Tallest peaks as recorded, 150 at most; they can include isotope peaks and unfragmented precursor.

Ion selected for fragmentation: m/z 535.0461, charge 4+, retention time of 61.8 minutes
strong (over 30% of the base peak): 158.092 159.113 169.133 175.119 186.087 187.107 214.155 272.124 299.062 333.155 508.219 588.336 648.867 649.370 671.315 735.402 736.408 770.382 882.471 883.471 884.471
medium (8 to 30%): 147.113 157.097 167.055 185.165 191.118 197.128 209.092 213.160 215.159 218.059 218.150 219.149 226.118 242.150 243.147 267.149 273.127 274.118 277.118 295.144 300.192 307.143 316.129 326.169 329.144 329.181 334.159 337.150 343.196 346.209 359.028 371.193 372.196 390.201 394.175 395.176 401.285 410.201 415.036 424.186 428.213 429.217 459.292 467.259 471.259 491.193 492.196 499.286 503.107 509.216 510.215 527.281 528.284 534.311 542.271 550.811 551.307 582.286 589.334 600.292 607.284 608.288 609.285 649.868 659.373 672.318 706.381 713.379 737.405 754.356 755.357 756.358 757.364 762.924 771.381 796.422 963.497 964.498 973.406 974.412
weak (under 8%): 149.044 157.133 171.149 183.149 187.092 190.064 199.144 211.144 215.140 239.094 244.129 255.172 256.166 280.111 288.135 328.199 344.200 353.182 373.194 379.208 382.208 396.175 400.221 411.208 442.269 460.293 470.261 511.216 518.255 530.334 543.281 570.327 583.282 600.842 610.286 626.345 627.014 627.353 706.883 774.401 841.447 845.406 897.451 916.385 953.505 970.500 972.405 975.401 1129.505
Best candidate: [Carbamidomethyl]-ALENKLDPVIGRDEEIIR
Conf.: 70%
Could also be: none in contention
Neutral mass: 2136.155 Da
Assignments: 158.092 -> y1-NH3; 175.119 -> y1; 214.155 -> a2; 215.159 -> a2 M+1; 242.150 -> b2; 326.169 -> int. LDP; 343.196 -> a3; 344.200 -> a3 M+1; 353.182 -> b3-H2O; 371.193 -> b3; 372.196 -> b3 M+1; 401.285 -> y3; 471.259 -> y12 3+; 530.334 -> y4; 550.811 -> y9 2+; 648.867 -> y11 2+; 649.370 -> y11 2+ M+1; 649.868 -> y11 2+ M+2; 659.373 -> y5; 706.381 -> y12 2+; 706.883 -> y12 2+ M+1; 762.924 -> y13 2+; 774.401 -> y6; 841.447 -> b7; 970.500 -> y8-NH3

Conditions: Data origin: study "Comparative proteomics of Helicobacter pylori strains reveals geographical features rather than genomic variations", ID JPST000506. Sample conditions: organism: Helicobacter pylori. Peptides were produced with trypsin as the protease.